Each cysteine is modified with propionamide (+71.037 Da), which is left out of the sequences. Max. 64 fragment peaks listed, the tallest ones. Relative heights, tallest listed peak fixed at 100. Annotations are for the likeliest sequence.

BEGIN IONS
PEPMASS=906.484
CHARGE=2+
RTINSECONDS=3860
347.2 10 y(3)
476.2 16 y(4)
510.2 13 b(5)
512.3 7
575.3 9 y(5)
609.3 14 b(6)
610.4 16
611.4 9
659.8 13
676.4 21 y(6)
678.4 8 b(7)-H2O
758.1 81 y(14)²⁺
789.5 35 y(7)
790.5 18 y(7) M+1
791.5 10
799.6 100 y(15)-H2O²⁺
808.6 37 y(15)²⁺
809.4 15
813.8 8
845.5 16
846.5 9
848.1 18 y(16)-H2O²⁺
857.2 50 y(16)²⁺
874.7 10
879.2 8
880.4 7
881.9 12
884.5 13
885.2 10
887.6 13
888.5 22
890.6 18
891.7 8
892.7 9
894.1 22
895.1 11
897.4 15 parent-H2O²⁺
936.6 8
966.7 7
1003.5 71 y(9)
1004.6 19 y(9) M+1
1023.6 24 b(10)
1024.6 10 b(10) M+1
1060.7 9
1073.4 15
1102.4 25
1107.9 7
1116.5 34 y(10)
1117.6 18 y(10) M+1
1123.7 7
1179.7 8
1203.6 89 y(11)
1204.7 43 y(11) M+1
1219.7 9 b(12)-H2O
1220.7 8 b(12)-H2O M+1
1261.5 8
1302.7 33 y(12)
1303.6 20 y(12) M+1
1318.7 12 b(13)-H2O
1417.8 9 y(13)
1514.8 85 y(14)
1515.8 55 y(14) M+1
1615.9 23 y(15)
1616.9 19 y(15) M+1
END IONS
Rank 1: VPTPDVSLVDLTVEAEK, 0.99
Modifications: none; Monoisotopic mass: 1810.9564 Da; Share of listed intensity explained: 74%; Bond coverage: 13 of 16

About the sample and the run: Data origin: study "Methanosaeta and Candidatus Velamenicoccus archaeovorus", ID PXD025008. Differential ultracentrifugation (10 000 S and 100 S), protein extraction, SDS-PAGE with 10 slices per lane, in-gel trypsin digestion, C18 ZipTip cleanup, Easy-nLC II nano-HPLC with LTQ Orbitrap Velos MS/MS. Conditions of this sample: run type: fraction series; organism: Methanosaeta and Candidatus Velamenicoccus archaeovorus (enrichment culture); material: cells; medium: methanogenic medium with limonene as carbon source; extract: 10 000 S pellet (10kS cells); fraction: gel slice 02. Proteins were digested with trypsin. Peptides were fragmented with CID and the spectra were recorded on LTQ Orbitrap Velos. Fragment tolerance: 0.5 m/z.